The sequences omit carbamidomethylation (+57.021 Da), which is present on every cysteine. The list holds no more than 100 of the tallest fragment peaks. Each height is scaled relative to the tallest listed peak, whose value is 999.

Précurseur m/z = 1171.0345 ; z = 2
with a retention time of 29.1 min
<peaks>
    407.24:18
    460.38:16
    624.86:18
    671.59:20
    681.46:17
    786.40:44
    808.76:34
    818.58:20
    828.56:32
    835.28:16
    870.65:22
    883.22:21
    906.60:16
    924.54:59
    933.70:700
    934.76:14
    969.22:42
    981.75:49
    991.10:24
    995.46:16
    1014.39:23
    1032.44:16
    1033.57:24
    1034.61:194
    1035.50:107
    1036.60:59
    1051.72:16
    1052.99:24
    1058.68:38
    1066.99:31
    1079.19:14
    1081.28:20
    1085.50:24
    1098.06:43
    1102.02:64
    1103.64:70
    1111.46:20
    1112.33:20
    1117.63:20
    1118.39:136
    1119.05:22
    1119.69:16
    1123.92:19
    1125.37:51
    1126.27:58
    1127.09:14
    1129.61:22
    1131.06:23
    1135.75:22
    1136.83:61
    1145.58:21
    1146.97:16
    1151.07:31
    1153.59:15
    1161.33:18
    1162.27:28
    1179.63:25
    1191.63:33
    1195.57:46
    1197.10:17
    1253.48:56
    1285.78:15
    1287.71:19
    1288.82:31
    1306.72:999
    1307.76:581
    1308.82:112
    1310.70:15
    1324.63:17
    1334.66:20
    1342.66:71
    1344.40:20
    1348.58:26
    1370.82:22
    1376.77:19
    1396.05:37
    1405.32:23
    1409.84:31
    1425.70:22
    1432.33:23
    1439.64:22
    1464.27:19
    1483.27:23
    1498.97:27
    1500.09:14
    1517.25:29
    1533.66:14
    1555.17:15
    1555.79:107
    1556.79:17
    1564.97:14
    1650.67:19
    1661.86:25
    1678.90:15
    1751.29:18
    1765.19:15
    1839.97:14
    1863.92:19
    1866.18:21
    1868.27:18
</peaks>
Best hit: SCLDPNVGGVFHSYSGSVEMAK, 99%
Precursor mass error: +1.3 ppm; Intensity explained: 20%; Bond coverage: 7 of 21; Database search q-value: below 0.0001; Observed mass: 2340.054 Da; Residues the ladder does not order: S1-L3, P5-V7, G8-F11, Y14-V18, E19-K22
Ion assignments: 786.40 is b7, 933.70 is y18^2, 991.10 is y19^2, 1058.68 is y10, 1129.61 is b11-NH3, 1162.27 is precursor-H2O^2, 1195.57 is y11, 1370.82 is b13, 1555.79 is y15, 1556.79 is y15 M+1, 1863.92 is b18

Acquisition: Organism: Eubacterium limosum. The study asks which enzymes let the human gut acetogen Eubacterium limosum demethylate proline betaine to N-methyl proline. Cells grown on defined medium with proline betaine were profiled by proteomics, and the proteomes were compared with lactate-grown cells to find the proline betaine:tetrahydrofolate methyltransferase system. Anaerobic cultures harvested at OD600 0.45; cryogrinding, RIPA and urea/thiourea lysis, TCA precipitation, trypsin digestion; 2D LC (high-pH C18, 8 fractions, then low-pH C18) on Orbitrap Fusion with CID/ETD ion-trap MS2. The sample: strain: ATCC 8486; material: cells; medium: defined medium with 50 mM proline betaine; treatment: growth substrate proline betaine. Proteins were proteolysed with trypsin. Data acquired on Orbitrap Fusion. Fragment tolerance: 0.5 m/z.